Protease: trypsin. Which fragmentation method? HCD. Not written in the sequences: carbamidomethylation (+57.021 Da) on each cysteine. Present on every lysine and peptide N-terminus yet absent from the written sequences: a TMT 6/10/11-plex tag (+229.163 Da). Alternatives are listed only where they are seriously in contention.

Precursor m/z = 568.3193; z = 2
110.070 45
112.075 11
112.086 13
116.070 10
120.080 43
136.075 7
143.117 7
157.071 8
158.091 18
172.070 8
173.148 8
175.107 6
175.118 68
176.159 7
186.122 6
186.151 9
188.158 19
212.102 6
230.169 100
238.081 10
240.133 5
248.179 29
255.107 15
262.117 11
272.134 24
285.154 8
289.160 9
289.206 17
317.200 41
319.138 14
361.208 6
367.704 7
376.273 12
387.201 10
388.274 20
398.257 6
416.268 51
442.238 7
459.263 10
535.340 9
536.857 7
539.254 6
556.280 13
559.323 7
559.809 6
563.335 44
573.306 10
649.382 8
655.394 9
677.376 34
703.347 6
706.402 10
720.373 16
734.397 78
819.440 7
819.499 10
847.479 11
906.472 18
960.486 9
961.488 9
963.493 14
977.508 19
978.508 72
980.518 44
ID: SVFNGLNR, probability 0.99
PTMs: only the fixed ones | Formula: C47[13C]4H83N14[15N]O14 | Monoisotopic mass: 1134.6348 Da | Error: -9.5 ppm | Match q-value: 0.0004 | Observed mass: 1134.624 Da | Residues the ladder does not order: none
Fragment ions:
112.086  imm R-NH3
120.080  imm F
158.091  y1-NH3
172.070  NG internal
175.118  y1
230.169  cleaved tag
262.117  FN internal
272.134  y2-NH3
285.154  NGL internal
289.160  y2
289.206  a1
317.200  b1
319.138  FNG internal
388.274  a2
398.257  b2-H2O
416.268  b2
442.238  y4-NH3
459.263  y4
535.340  a3
556.280  y5-NH3
559.809  p-NH3++
563.335  b3
573.306  y5
649.382  a4
677.376  b4
703.347  y6-NH3
706.402  a5
720.373  y6
734.397  b5
819.440  y7
847.479  b6